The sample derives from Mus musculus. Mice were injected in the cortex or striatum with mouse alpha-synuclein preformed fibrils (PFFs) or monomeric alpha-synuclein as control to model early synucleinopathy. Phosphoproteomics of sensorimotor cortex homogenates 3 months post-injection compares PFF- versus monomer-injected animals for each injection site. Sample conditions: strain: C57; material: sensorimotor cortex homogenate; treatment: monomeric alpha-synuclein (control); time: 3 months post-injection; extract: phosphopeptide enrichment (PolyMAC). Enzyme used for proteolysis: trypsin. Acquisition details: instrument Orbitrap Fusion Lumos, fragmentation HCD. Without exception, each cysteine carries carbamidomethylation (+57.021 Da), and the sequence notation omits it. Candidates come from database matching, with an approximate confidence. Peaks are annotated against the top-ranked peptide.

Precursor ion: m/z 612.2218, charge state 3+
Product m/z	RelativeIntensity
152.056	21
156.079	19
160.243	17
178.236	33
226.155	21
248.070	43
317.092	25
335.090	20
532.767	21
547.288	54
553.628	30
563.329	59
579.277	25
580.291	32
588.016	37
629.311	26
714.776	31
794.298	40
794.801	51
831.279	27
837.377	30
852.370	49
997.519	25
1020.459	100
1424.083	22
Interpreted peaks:
mz,ion
1020.459,y9
794.801,y13^2+i
852.370,y7
248.070,b2
794.298,y13^2
Assignment: SCCSCCPAGCEKCAK - 0.60
Measured neutral mass: 1833.644 Da